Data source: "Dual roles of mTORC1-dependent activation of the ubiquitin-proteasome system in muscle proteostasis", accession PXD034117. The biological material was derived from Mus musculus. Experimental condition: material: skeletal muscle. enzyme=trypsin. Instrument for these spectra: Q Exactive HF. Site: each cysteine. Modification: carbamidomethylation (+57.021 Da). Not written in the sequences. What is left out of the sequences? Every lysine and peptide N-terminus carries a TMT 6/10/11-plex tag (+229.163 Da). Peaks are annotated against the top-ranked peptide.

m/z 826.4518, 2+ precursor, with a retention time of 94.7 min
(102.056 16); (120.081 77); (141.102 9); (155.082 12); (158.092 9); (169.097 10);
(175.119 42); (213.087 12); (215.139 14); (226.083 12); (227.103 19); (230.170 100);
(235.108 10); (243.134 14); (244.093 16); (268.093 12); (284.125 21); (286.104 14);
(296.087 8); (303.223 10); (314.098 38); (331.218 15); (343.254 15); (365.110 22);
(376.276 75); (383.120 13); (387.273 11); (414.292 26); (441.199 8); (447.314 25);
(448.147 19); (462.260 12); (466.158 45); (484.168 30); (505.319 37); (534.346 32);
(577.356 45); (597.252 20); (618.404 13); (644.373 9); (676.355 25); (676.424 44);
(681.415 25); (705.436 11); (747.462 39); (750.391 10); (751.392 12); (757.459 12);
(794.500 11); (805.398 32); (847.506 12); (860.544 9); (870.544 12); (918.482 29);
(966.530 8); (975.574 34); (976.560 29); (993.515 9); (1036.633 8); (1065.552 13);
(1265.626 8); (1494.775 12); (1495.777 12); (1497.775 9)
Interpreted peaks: 175.119 (y1+), 387.273 (y3+), 847.506 (y7+), 331.218 (b1+), 462.260 (b2+), 676.355 (b4+), 805.398 (b5+), 918.482 (b6+), 1065.552 (b7+), 1265.626 (b9+), 158.092 (y1-NH3+), 303.223 (a1+), 102.056 (imm E), 120.081 (imm F), 230.170 (whole tag)
Leading candidate: TMVDELFAEIVR
How sure: 99%
Lower-ranked matches: none close
Theoretical neutral mass: 1650.8854 Da; Precursor error: +2.2 ppm; Intensity explained: 30%; Backbone bonds with an ion: 8 of 11; Species: Mus musculus; Measured neutral mass: 1650.889 Da